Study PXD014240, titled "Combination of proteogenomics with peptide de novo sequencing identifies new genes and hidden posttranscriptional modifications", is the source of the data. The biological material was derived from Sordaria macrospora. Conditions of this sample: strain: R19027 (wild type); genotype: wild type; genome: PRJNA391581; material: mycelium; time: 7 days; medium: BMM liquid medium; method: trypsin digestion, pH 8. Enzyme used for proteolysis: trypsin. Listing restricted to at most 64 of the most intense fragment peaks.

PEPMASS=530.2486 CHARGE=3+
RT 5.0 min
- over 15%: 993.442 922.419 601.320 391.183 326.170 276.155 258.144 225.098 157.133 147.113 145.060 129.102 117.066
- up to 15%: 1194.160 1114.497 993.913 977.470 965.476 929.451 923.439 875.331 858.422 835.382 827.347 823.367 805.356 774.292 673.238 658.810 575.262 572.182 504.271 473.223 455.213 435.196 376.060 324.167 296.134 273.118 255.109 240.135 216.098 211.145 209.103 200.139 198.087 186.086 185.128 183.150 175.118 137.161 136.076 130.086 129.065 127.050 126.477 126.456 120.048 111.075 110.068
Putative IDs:
  GSQVSHASSM(+15.99)PIDEK (almost certain)
PTMs: oxidation on M10; Calculated mass: 1587.7199 Da; Bonds covered: 10 of 14; Observed mass: 1587.724 Da
What each peak is: 147.113 = y1+, 276.155 = y2+, 391.183 = y3+, 504.271 = y4+, 601.320 = y5+, 835.382 = y7+, 922.419 = y8+, 993.442 = y9+, 658.810 = y12++, 145.060 = b2+, 273.118 = b3+, 129.102 = y1-H2O+, 130.086 = y1-NH3+, 258.144 = y2-H2O+, 858.422 = y8-CH4SO+, 929.451 = y9-CH4SO+, 127.050 = b2-H2O+, 255.109 = b3-H2O+, 823.367 = b9-H2O+, 117.066 = a2+, 183.150 = int(PI-CO), 198.087 = int(SQ-H2O), 209.103 = int(HA), 211.145 = int(PI), 216.098 = int(SQ), 225.098 = int(SH), 296.134 = int(SHA), 324.167 = int(VSH), 326.170 = int(PID), 455.213 = int(PIDE)